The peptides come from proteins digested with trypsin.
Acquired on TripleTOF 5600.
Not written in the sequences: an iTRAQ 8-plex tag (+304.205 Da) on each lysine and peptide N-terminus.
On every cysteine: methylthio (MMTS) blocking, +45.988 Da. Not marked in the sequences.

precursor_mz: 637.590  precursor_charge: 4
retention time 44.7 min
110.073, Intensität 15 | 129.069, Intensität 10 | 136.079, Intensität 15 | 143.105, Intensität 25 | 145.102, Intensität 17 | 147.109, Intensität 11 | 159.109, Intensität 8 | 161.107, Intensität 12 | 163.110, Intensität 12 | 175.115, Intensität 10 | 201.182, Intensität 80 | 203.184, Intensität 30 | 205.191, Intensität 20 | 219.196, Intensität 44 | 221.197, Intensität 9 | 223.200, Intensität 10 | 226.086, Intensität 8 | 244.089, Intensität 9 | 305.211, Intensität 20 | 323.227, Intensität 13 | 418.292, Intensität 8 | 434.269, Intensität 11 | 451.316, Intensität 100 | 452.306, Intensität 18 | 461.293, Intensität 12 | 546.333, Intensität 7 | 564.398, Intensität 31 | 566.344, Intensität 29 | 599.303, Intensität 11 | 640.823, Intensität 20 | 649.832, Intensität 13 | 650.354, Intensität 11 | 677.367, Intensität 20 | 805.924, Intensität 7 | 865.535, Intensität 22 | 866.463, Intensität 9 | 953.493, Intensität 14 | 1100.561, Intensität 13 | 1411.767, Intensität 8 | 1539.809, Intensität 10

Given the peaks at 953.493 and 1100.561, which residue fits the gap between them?
For a gap of 147.068, the match is phenylalanine (F), with residue mass 147.068.

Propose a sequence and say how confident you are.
{"FSREEFPTLQAAGDQDK": "99%"}

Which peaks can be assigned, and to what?
y1 at 451.32; y2 at 566.34; y5 at 866.46; b5 at 953.49; b6 at 1100.56; b7^2+ at 599.30; b8^2+ at 649.83; b9 at 1411.77; b10 at 1539.81; b11^2+ at 805.92; y3-NH3 at 677.37; b8-H2O^2+ at 640.82; cleaved tag at 305.21